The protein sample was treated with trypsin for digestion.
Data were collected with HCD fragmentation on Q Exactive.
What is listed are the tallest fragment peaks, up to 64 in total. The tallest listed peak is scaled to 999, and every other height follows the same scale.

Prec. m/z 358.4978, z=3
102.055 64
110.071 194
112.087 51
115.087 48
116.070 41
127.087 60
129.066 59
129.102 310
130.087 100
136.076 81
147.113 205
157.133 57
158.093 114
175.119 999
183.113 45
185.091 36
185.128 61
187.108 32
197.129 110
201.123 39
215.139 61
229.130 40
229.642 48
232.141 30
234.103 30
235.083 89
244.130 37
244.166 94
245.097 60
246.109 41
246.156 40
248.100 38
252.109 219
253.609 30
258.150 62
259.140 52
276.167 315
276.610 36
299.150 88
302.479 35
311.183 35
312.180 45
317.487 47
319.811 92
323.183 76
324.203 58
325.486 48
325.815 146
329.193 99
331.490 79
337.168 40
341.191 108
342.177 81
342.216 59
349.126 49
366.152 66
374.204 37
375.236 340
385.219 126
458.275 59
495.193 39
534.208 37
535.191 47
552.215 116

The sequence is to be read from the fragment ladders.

Neutral mass 1072.472 Da (precursor m/z 358.4978, 3+).

In the y series, reading runs from the C-terminus and begins at water plus a proton (19.018):
y1 175.119: +156.101 = R
y2 276.167: +101.048 = T
y3 375.236: +99.069 = V
What is left from the last y ion to MH+: 698.24 = residues left unassigned

Stepping through the b ions from the N-terminus, beginning from a proton (1.007):
b2 252.109: +251.102 = a mass that would fit H + N
b3 366.152: +114.043 = N
b4 495.193: +129.041 = E
b5 552.215: +57.022 = G

b 552.215 plus y 375.236 differs from the neutral mass plus two protons by 147.04 = M(+15.99)

From these steps alone: {251.102}NEGM[Oxidation]VTR.

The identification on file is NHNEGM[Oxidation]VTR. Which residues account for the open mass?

The gap of 251.102 is NH, calculated 251.102.
Total: 1072.472 Da calculated, 1072.472 Da from the precursor.

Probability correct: 99%
Fragment annotation:
- 175.119: y1
- 375.236: y3
- 276.167: y2
- 252.109: b2
- 110.071: immonium H
- 552.215: b5
- 158.093: y1-NH3
- 235.083: b2-NH3
- 366.152: b3
- 102.055: immonium E
- 458.275: y4-CH4SO
- 259.140: y2-NH3
- 112.087: immonium R-NH3
- 349.126: b3-NH3
- 535.191: b5-NH3
- 183.113: internal-VT-H2O
- 201.123: internal-VT
- 495.193: b4
- 248.100: b4++
- 534.208: b5-H2O
- 276.610: b5++